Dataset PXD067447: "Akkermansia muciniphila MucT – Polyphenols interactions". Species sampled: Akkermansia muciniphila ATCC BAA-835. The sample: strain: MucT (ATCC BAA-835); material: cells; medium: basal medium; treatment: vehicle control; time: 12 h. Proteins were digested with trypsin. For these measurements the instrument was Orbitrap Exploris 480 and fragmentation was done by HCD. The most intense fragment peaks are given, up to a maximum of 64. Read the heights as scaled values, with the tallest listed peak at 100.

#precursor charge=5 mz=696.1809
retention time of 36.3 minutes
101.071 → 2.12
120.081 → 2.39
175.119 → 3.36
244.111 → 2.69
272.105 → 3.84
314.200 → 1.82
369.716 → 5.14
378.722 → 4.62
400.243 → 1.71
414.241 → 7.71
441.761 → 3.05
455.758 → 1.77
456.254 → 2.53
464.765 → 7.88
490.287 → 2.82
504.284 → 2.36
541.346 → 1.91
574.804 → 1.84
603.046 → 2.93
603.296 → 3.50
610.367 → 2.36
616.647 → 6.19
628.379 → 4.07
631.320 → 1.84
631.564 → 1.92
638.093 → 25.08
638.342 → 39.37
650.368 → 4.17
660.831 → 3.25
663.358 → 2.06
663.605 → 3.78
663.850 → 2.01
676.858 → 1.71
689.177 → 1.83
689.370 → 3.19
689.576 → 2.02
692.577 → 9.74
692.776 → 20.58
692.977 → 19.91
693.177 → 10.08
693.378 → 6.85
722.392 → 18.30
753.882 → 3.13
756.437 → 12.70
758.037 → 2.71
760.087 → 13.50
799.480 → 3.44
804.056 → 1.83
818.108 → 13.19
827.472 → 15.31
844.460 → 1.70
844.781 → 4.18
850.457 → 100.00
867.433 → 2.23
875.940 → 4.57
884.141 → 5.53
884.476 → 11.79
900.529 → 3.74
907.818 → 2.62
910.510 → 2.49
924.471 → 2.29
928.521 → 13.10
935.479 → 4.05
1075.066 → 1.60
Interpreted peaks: 101.071 = Imm-Q; 120.081 = Imm-F; 175.119 = y_1; 244.111 = internal PC(+71.04)-CO; 272.105 = internal PC(+71.04); 369.716 = b_7-H2O(2+); 378.722 = b_7(2+); 414.241 = b_8(2+); 455.758 = b_9-H2O(2+); 456.254 = b_9-NH3(2+); 464.765 = b_9(2+); 541.346 = b_5; 610.367 = b_6-H2O; 628.379 = b_6; 650.368 = y_17(3+); 692.577 = precursor-H2O(5+); 692.776 = precursor-NH3(5+); 692.977 = precursor-NH3(5+) 13C; 693.177 = precursor-NH3(5+) 13C2; 693.378 = y_18(3+); 722.392 = y_19(3+); 756.437 = b_7; 760.087 = y_20(3+); 799.480 = a_8; 818.108 = y_21(3+); 827.472 = b_8; 844.781 = b_23(3+); 850.457 = y_22(3+); 884.141 = y_23(3+); 884.476 = y_23(3+) 13C; 900.529 = a_9; 907.818 = y_24(3+); 910.510 = b_9-H2O; 928.521 = b_9
Call: LRITGSQATPC(+71.04)ISEFSLFRQPAGAVRPSIFR - very low
Neutral mass: 3475.868 Da